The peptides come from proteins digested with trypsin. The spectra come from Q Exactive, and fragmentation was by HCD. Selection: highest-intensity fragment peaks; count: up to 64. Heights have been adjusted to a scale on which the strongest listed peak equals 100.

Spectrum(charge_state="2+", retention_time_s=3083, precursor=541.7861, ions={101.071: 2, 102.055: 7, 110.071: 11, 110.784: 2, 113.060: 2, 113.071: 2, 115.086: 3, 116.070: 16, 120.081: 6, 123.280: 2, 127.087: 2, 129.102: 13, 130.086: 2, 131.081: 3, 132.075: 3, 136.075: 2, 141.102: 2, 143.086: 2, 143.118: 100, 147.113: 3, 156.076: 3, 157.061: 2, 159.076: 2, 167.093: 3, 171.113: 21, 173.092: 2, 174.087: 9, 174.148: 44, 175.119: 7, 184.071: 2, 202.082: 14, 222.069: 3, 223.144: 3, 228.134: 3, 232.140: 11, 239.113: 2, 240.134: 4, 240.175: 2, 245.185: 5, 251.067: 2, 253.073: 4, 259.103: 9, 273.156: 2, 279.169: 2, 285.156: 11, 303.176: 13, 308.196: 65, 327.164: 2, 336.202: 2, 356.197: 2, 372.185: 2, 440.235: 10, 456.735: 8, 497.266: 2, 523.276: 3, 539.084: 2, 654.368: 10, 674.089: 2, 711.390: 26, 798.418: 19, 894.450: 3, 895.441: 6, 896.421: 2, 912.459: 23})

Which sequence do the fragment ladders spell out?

The neutral mass calculated from the precursor m/z 541.7861 and charge 2+ is 1081.558 Da.

The y series goes from the C-terminus, and its starting value is water plus a proton (19.018):
y1 175.119: +156.101 = R
y2 232.140: +57.021 = G
y3 303.176: +71.036 = A
y4 440.235: +137.059 = H
y6 654.368: +214.133 = a gap consistent with L/I + T
y7 711.390: +57.022 = G
y8 798.418: +87.028 = S
y9 912.459: +114.041 = N
How far from the last y ion to MH+? 170.11 = a gap consistent with A + V, or G + L/I

b series read N-terminus first; origin at a proton (1.007):
b2 171.113: +170.106 = a gap consistent with A + V, or G + L/I
b3 285.156: +114.043 = N
b4 372.185: +87.029 = S

The steps fix [gap 170.106]NSG[gap 214.133]HAGR, where a mass stands for residues that they leave open.

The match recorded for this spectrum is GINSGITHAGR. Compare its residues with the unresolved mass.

The gap of 170.106 is GI, calculated 170.106.
The gap of 214.133 is IT, calculated 214.132.
The peptide's calculated mass is 1081.563 Da.

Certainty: 0.99
Annotated peaks: 110.07 [Imm-H]; 143.12 [a2]; 171.11 [b2]; 174.09 [int(NS-28)]; 175.12 [y1]; 184.07 [int(NS-18)]; 202.08 [int(NS)]; 228.13 [int(IN)]; 232.14 [y2]; 239.11 [int(TH)]; 259.10 [int(NSG)]; 285.16 [b3]; 303.18 [y3]; 356.20 [y7^2]; 372.19 [b4]; 440.24 [y4]; 456.74 [y9^2]; 523.28 [y5-18]; 654.37 [y6]; 711.39 [y7]; 798.42 [y8]; 894.45 [y9-18]; 895.44 [y9-17]; 912.46 [y9]